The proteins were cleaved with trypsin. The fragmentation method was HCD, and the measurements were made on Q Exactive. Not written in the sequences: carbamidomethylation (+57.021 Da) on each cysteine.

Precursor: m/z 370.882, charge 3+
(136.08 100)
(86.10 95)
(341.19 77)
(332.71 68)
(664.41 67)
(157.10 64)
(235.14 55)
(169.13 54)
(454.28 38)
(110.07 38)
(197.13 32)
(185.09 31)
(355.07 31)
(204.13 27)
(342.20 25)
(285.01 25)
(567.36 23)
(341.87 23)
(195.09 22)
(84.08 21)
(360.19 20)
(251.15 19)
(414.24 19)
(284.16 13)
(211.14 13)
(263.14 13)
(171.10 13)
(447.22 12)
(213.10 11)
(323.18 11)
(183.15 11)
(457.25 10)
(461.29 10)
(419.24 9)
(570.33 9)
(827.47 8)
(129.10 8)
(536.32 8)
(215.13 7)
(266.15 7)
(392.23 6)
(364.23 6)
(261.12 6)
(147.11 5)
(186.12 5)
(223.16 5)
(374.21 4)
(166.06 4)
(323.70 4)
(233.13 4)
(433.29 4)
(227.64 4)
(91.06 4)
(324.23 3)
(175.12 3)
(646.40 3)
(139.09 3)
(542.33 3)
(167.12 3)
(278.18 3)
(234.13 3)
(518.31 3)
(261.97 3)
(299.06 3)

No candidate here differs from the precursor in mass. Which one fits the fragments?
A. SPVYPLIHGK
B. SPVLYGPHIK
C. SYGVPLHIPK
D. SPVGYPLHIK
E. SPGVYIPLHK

A, namely SPVYPLIHGK.

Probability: 0.99
Explained peaks:
- 84.08: K-NH3 immonium
- 86.10: L/I immonium
- 110.07: H immonium
- 129.10: y1-H2O
- 136.08: Y immonium
- 147.11: y1
- 157.10: a2
- 169.13: int(PV-CO)
- 171.10: y3^2+
- 183.15: int(PL-CO)
- 185.09: b2
- 186.12: y2-H2O
- 195.09: int(HG)
- 197.13: int(PV)
- 204.13: y2
- 211.14: int(PL)
- 223.16: int(IH-CO)
- 227.64: y4^2+
- 233.13: int(YP-CO)
- 235.14: int(VY-CO)
- 251.15: int(IH)
- 261.12: int(YP)
- 263.14: int(VY)
- 266.15: b3-H2O
- 284.16: b3
- 323.18: y3-H2O
- 332.71: y6^2+
- 341.19: y3
- 341.87: y9^3+
- 360.19: int(PVY)
- 364.23: int(LIH)
- 374.21: int(YPL)
- 414.24: y7^2+
- 447.22: b4
- 454.28: y4
- 457.25: int(PVYP)
- 461.29: int(PLIH)
- 518.31: int(PLIHG)
- 567.36: y5
- 570.33: int(PVYPL)
- 664.41: y6
- 827.47: y7